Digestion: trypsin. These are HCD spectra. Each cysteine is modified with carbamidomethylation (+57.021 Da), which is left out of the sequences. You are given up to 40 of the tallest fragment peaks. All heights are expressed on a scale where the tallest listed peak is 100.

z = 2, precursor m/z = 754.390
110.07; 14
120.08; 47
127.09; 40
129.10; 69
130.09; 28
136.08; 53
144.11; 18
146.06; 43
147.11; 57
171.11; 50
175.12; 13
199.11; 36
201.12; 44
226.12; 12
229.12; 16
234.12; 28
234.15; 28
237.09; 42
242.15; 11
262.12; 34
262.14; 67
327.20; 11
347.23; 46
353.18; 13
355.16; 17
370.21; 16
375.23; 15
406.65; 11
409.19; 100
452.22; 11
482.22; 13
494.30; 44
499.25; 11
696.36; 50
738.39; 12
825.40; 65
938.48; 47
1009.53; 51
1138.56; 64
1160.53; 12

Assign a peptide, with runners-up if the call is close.
1. (carb)-TPKEAIEGTYIDK [99%]

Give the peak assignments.
147.11: y1, 262.14: y2, 375.23: y3, 696.36: y6, 825.40: y7, 938.48: y8, 1009.53: y9, 1138.56: y10, 370.21: b3, 499.25: b4, 129.10: y1-H2O, 130.09: y1-NH3, 353.18: b3-NH3, 482.22: b4-NH3, 201.12: int(ID-CO), 229.12: int(ID), 136.08: immonium Y